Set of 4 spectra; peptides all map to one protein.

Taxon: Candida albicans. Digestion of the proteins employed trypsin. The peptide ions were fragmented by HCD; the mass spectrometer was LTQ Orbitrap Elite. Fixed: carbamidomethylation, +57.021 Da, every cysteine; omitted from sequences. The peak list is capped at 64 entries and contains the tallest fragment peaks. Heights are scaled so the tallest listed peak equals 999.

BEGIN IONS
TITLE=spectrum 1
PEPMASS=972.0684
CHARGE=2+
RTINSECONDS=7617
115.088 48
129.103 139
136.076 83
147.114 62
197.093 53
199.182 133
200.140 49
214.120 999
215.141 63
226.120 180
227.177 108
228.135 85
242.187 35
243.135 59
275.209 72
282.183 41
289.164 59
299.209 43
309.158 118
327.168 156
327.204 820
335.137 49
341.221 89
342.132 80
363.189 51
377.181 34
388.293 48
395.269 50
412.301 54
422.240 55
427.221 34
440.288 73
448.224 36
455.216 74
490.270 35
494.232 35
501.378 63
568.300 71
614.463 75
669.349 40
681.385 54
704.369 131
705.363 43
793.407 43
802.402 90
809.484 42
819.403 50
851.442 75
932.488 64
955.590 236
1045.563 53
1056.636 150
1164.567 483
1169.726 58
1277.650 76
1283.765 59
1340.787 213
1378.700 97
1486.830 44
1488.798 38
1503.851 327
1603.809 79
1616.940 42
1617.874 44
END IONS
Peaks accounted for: 129.103 y1-H2O; 136.076 imm Y; 147.114 y1; 197.093 b2-NH3; 199.182 LI-CO internal; 200.140 NL-CO internal; 214.120 b2; 215.141 LT internal; 227.177 LI internal; 228.135 NL internal; 242.187 LK internal; 275.209 y2; 299.209 a3; 327.204 b3; 335.137 YGN internal; 341.221 NLI internal; 342.132 PED internal; 388.293 y3; 440.288 b4; 448.224 IYGN internal; 455.216 PEDI internal; 501.378 y4; 568.300 PEDIL internal; 614.463 y5; 681.385 PEDILL internal; 955.590 y8; 1056.636 y9; 1169.726 y10; 1283.765 y11; 1340.787 y12; 1486.830 y13-NH3; 1503.851 y13; 1616.940 y14
Interpretation: VNLIYGNLTPEDILLKK
Estimated confidence: very strong, 99%

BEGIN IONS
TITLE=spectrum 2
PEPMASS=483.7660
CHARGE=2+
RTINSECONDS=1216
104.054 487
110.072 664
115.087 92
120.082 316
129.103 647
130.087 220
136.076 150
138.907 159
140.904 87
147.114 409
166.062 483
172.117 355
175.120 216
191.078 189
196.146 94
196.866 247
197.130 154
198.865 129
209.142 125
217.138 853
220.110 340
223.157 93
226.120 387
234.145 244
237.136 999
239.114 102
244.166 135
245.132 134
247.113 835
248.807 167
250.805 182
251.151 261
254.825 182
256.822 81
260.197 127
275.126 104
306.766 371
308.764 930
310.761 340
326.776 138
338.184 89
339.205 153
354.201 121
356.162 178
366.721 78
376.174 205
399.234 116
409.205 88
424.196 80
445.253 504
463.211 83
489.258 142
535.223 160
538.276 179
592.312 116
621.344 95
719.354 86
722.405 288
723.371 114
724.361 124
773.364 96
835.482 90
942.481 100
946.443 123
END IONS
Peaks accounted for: 104.054 imm M; 110.072 imm H; 129.103 y1-H2O; 130.087 y1-NH3; 147.114 y1; 217.138 a2; 234.145 y2; 245.132 b2; 338.184 HLS internal; 376.174 THH internal; 489.258 LTHH internal; 621.344 y5; 722.405 y6; 835.482 y7
Interpretation: MLTHHLSK
Estimated confidence: very strong, 99%

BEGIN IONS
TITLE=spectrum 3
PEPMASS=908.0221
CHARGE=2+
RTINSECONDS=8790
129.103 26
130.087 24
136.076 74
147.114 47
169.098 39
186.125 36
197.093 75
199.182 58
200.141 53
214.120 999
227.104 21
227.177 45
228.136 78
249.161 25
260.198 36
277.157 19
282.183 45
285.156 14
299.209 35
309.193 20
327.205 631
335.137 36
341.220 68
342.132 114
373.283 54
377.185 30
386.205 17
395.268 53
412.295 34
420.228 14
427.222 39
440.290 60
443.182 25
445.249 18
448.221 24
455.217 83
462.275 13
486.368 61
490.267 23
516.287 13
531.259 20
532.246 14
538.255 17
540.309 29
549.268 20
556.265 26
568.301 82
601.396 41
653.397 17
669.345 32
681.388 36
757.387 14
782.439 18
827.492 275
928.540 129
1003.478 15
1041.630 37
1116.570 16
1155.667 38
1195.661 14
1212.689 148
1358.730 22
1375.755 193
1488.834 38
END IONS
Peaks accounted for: 129.103 y1-H2O; 130.087 y1-NH3; 136.076 imm Y; 147.114 y1; 186.125 a2; 197.093 b2-NH3; 199.182 LI-CO internal; 200.141 NL-CO internal; 214.120 b2; 227.104 PE internal; 227.177 LI internal; 228.136 NL internal; 249.161 IY-CO internal; 260.198 y2; 277.157 IY internal; 285.156 GNL internal; 299.209 a3; 309.193 b3-H2O; 327.205 b3; 335.137 YGN internal; 341.220 NLI internal; 342.132 PED internal; 373.283 y3; 386.205 GNLT internal; 412.295 a4; 440.290 b4; 443.182 TPED internal; 448.221 IYGN internal; 455.217 PEDI internal; 486.368 y4; 568.301 PEDIL internal; 601.396 y5; 681.388 PEDILL internal; 757.387 b7-NH3; 827.492 y7; 928.540 y8; 1041.630 y9; 1155.667 y10; 1195.661 y11-NH3; 1212.689 y11; 1358.730 y12-NH3; 1375.755 y12; 1488.834 y13
Interpretation: VNLIYGNLTPEDILLK
Estimated confidence: very strong, 99%

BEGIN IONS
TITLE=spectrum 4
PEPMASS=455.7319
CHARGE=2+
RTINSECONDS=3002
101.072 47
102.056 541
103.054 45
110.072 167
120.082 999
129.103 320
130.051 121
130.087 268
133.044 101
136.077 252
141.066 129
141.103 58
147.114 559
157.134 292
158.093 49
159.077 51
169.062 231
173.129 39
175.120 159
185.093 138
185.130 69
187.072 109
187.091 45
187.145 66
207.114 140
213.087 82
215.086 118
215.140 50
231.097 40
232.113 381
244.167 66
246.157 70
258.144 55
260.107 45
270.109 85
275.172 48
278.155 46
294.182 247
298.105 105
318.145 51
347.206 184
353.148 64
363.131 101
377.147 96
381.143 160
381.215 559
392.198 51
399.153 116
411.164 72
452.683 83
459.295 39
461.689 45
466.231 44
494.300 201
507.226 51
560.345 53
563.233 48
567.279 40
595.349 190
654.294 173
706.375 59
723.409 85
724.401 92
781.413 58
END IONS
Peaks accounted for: 102.056 a1; 120.082 imm F; 129.103 y1-H2O; 130.087 y1-NH3; 147.114 y1; 159.077 a2; 169.062 b2-H2O; 187.072 b2; 187.145 TL-CO internal; 213.087 ET-H2O internal; 215.140 TL internal; 231.097 ET internal; 294.182 y2; 298.105 b3-H2O; 381.215 y3; 399.153 b4-H2O; 494.300 y4; 595.349 y5; 706.375 y6-H2O; 781.413 y7
Interpretation: EGETLSFK
Estimated confidence: very strong, 99%

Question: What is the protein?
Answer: NADH-cytochrome b5 reductase 2 (MCR1, Q59M70).

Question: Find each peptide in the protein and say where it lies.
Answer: MLTHHLSK (1-8), EGETLSFK (139-146), VNLIYGNLTPEDILLK (191-206), VNLIYGNLTPEDILLKK (191-207).

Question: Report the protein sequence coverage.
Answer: Covered residues: 33/301 (11%).